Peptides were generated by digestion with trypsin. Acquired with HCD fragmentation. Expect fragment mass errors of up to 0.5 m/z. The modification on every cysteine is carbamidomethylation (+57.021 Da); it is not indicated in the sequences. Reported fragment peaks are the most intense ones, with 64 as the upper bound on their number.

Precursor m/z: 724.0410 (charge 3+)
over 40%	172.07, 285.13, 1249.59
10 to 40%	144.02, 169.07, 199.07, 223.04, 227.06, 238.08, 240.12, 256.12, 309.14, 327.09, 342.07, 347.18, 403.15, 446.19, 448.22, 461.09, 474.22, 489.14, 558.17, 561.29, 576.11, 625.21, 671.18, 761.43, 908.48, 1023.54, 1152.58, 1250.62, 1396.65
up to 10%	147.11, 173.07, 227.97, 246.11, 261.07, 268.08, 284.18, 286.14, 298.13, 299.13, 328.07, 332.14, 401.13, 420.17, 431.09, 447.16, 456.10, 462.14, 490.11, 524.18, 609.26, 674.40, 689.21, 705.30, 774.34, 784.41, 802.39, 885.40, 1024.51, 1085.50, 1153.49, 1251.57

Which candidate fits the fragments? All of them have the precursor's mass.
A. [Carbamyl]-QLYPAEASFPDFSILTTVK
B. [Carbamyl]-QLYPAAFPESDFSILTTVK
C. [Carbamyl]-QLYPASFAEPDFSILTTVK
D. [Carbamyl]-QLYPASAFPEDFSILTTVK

Answer: D

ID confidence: 90%
Interpreted peaks: 172.07 is b1, 285.13 is b2, 1249.59 is y11, 448.22 is y4 or b3, 1250.62 is y11 13C, 1023.54 is y9, 561.29 is y5, 761.43 is y7, 908.48 is y8, 144.02 is a1, 1152.58 is y10, 625.21 is y11++, 347.18 is y3, 1396.65 is y12, 246.11 is y2, 674.40 is y6, 147.11 is y1, 1024.51 is y9 13C, 420.17 is a3, 774.34 is b7, 1153.49 is y10 13C, 268.08 is b2-NH3, 705.30 is b12++